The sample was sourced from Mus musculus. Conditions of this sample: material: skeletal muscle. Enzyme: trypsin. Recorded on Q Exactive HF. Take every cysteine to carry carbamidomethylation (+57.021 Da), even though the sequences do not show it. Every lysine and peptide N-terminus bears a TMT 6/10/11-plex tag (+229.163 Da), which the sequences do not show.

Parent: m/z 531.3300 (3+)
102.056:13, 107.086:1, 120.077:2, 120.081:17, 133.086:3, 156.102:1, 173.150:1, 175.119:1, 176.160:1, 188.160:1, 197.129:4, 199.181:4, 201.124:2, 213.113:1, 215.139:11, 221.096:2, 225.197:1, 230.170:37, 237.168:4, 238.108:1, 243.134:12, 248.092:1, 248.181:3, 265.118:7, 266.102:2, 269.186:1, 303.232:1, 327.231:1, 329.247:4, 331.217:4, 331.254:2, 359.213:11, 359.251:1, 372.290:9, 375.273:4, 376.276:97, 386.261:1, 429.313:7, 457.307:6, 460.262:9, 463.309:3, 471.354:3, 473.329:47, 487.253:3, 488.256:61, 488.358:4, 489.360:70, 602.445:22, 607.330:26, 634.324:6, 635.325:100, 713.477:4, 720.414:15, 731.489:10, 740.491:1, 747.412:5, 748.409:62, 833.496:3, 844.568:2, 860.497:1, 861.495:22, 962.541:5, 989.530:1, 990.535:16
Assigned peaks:
y1 376.276
y2 489.360
y3 602.445
y4 731.489
y5 844.568
b1 359.213
b2 488.256
b3 635.325
b4 748.409
b5 861.495
b6 990.535
y1-NH3 359.251
y2-H2O 471.354
y4-H2O 713.477
a1 331.217
a2 460.262
a3 607.330
a4 720.414
a5 833.496
a6 962.541
internal-LE-CO 215.139
internal-LE 243.134
imm(E) 102.056
imm(F) 120.081
whole tag 230.170
Proposed peptide: EEFILEILK, probability 99%
Mods: only the fixed ones
Formula: C70[13C]8H128N12[15N]2O20
Cleavages seen: 8 of 8
Protein match: Titin (Ttn, A2ASS6)
Position in protein: 34694-34702
Precursor neutral mass: 1590.968 Da
Order not fixed by the main ion series: none